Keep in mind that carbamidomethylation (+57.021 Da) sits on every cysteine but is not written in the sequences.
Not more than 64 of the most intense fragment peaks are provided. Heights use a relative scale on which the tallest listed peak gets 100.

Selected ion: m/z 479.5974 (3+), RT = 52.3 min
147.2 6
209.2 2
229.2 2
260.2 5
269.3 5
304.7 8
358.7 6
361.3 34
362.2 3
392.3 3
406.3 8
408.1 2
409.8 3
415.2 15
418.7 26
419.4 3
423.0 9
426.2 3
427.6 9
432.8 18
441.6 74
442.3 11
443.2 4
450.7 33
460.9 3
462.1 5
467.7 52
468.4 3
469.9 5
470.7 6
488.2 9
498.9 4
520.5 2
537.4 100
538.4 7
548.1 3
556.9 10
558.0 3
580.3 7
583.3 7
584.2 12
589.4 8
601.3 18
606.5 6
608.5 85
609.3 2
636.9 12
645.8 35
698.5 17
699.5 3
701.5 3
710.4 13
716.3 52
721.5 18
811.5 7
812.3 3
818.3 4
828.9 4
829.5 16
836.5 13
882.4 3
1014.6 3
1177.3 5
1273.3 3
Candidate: QPVYIDLANYIK
Assignment confidence: high
Alternatives: -
Chemical formula: C68H105N15O19; Calculated mass: 1435.7711 Da; Matched intensity: 78%; Observed mass: 1435.770 Da
Peak assignments:
147.2 6 y1+
209.2 2 b2-NH3+
229.2 2 unassigned
260.2 5 y2+
269.3 5 y4++
304.7 8 y5++
358.7 6 b6++
361.3 34 y6++
362.2 3 unassigned
392.3 3 unassigned
406.3 8 unassigned
408.1 2 unassigned
409.8 3 unassigned
415.2 15 b7++
418.7 26 y7++
419.4 3 unassigned
423.0 9 y3+
426.2 3 unassigned
427.6 9 unassigned
432.8 18 unassigned
441.6 74 b8-H2O++
442.3 11 unassigned
443.2 4 unassigned
450.7 33 b8++
460.9 3 unassigned
462.1 5 unassigned
467.7 52 unassigned
468.4 3 unassigned
469.9 5 unassigned
470.7 6 unassigned
488.2 9 b4+
498.9 4 b9-H2O++
520.5 2 unassigned
537.4 100 y4+
538.4 7 y4+ 13C
548.1 3 unassigned
556.9 10 y9++
558.0 3 unassigned
580.3 7 b10-H2O++
583.3 7 b5-H2O+
584.2 12 b5-NH3+
589.4 8 b10++
601.3 18 b5+
606.5 6 y10++
608.5 85 y5+
609.3 2 y5+ 13C
636.9 12 b11-H2O++
645.8 35 b11++
698.5 17 b6-H2O+
699.5 3 b6-H2O+ 13C
701.5 3 unassigned
710.4 13 unassigned
716.3 52 b6+
721.5 18 y6+
811.5 7 b7-H2O+
812.3 3 unassigned
818.3 4 unassigned
828.9 4 unassigned
829.5 16 b7+
836.5 13 y7+
882.4 3 unassigned
1014.6 3 b9+
1177.3 5 unassigned
1273.3 3 unassigned

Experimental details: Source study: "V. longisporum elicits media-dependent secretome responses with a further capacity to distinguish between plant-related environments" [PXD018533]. The sample was taken from Verticillium longisporum. Sample details: strain: Vl43; material: culture supernatant (exoproteome); medium: simulated xylem medium; time: 4 days in test medium after 4 days pre-culture. The proteins had been digested by trypsin. Instrument and fragmentation method: LTQ Orbitrap Velos, CID. Expect fragment mass errors of up to 0.5 m/z.